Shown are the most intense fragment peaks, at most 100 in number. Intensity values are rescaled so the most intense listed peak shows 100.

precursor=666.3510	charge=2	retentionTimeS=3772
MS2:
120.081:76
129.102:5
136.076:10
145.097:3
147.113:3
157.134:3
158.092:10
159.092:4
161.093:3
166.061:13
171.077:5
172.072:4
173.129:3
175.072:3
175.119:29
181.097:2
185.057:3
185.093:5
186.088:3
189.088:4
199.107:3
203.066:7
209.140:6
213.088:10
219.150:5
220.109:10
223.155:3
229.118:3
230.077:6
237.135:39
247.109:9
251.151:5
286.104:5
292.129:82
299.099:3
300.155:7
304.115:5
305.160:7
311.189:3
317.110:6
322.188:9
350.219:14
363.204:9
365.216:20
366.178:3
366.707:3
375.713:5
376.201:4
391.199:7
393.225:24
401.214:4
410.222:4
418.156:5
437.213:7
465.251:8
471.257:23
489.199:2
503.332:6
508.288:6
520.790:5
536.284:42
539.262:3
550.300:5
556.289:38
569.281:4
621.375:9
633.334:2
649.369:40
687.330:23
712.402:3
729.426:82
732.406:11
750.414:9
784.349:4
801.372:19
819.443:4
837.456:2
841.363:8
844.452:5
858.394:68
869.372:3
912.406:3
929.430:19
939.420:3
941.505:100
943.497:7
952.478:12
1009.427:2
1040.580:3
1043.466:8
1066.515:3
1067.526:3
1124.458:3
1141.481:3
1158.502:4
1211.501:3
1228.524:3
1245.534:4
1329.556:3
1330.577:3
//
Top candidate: SGFVPDPESLKR
How sure: 99%
Elemental formula: C59H94N16O19
Theoretical neutral mass: 1330.6881 Da
Bond coverage: 6 of 11
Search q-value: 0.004
Order not fixed by the main ion series: S1-F3, P7-E8, S9-K11
Annotated peaks: 120.081 is immonium F, 158.092 is y1-17, 175.119 is y1, 292.129 is b3, 363.204 is a4, 365.216 is y6^2, 391.199 is b4, 471.257 is y8^2, 503.332 is y4, 520.790 is y9^2, 712.402 is y6-17, 729.426 is y6, 844.452 is y7, 941.505 is y8, 1040.580 is y9

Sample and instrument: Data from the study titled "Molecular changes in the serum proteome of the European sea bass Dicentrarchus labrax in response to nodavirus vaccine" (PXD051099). Organism(s): Dicentrarchus labrax. Sample details: material: blood serum. For digestion, trypsin was used. The measurements were made on Orbitrap Exploris 480.